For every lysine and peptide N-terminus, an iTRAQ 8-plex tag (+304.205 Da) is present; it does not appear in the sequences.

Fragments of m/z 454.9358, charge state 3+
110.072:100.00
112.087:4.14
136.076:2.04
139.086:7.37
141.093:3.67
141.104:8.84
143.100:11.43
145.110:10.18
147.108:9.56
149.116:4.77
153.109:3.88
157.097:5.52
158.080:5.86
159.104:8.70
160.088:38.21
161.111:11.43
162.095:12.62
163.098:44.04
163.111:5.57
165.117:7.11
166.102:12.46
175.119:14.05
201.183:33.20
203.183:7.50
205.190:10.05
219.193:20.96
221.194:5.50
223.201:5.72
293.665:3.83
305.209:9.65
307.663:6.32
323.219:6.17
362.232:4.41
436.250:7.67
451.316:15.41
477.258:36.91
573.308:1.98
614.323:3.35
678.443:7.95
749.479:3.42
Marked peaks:
- 451.316: y(1) +K
- 678.443: y(4) +GGL
- 749.479: y(5) +A
- 362.232: b(1) +G
- 477.258: b(2) +D
- 614.323: b(3) +H
- 307.663: b(3)^2+
- 110.072: imm. H
- 305.209: cleaved tag
Putative peptide: GDHAGGLK
Estimated probability: 99%
Calculated mass: 1361.7877 Da
Precursor mass error: -1.5 ppm
Bond coverage: 5 of 7
Organism: Acanthochromis polyacanthus
Precursor neutral mass: 1361.786 Da

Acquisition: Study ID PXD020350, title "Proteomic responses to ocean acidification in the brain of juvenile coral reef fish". The sample under study is from Acanthochromis polyacanthus. Recorded for this sample: material: whole brain; time: juvenile, 5 weeks old; extract: protein, tryptic peptides, SCX fractionated; mixed channels: control and elevated CO2 (short-term, long-term, inter-generational) for sensitive and tolerant parental phenotypes. The peptides come from proteins digested with trypsin. Note that the instrument was Q Exactive HF.